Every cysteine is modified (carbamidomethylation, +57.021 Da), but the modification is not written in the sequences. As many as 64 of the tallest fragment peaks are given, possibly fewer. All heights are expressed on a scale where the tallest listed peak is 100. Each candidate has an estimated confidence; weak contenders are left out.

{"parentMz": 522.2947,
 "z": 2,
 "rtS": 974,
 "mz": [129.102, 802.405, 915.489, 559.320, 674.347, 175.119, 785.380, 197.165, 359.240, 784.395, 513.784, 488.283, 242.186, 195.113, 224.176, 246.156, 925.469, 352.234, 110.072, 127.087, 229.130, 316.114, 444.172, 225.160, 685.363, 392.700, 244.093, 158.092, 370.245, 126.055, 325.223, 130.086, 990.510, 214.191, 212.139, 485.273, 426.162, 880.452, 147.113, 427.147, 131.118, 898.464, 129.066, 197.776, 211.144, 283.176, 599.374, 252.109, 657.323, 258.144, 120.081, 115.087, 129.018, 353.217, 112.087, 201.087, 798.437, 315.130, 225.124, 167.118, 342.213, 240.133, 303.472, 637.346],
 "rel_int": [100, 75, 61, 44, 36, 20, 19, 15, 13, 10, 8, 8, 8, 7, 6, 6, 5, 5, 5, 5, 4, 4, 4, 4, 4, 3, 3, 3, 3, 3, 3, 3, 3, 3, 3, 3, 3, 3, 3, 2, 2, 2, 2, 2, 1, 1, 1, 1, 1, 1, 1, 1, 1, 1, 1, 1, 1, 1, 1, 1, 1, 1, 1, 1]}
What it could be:
1. KLQDAEIAR [99%]
Calculated monoisotopic mass: 1042.5771 Da | Precursor error: -2.2 ppm | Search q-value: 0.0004 | Neutral mass: 1042.575 Da | Stretches of unproven order: none
Explained peaks:
* 112.087 = immonium R-NH3
* 158.092 = y1-NH3
* 175.119 = y1
* 201.087 = internal-AE
* 214.191 = a2
* 224.176 = b2-H2O
* 225.160 = b2-NH3
* 229.130 = y2-NH3
* 242.186 = b2
* 244.093 = internal-QD
* 246.156 = y2
* 315.130 = internal-QDA
* 316.114 = internal-DAE
* 342.213 = y3-NH3
* 352.234 = b3-H2O
* 353.217 = b3-NH3
* 359.240 = y3
* 370.245 = b3
* 392.700 = y7-H2O++
* 444.172 = internal-QDAE
* 485.273 = b4
* 488.283 = y4
* 513.784 = parent-NH3++
* 559.320 = y5
* 657.323 = y6-NH3
* 674.347 = y6
* 784.395 = y7-H2O
* 785.380 = y7-NH3
* 798.437 = b7
* 802.405 = y7
* 898.464 = y8-NH3
* 915.489 = y8

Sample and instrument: Sample organism: Homo sapiens. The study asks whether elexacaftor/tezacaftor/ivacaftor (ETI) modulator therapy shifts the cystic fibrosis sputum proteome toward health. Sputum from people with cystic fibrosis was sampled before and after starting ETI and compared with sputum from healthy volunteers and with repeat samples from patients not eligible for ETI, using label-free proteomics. Experimental condition: material: sputum. The digestion used trypsin. MS used: Q Exactive HF.